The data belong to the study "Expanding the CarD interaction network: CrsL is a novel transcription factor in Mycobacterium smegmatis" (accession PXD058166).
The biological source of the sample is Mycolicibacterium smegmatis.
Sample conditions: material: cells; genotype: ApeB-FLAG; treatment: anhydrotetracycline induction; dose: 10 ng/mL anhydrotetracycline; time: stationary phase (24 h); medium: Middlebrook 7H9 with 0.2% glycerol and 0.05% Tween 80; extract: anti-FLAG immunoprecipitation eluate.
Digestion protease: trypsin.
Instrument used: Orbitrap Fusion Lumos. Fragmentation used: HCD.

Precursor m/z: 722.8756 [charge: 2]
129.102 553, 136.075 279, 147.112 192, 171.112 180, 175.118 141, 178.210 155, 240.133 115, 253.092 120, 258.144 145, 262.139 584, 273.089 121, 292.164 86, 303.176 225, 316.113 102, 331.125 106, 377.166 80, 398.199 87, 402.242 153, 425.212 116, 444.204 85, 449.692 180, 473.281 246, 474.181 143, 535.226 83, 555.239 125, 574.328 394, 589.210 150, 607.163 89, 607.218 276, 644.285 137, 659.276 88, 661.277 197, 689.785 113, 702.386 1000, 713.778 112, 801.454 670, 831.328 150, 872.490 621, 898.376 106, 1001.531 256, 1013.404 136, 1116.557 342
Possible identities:
  IGSADEAVQTAVQR, secure
Formula: C59H101N19O23
Mass error: +3.4 ppm
Matched intensity: 55%
Cleavages seen: 12 of 13
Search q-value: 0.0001
Protein: Spfh domain/band 7 family protein, putative (MSMEG_1517, A0QSL1)
Location: 98-111
Protein's organism: Mycolicibacterium smegmatis
Residues the ladder does not order: I1-G2
Fragment ions: b2 171.112 | y1 175.118 | b3-H2O 240.133 | b3 258.144 | y2 303.176 | int ADE 316.113 | int GSAD 331.125 | y3 402.242 | b5 444.204 | y4 473.281 | b6-H2O 555.239 | y5 574.328 | b7 644.285 | y6 702.386 | y7 801.454 | y8 872.490 | y9 1001.531 | y10 1116.557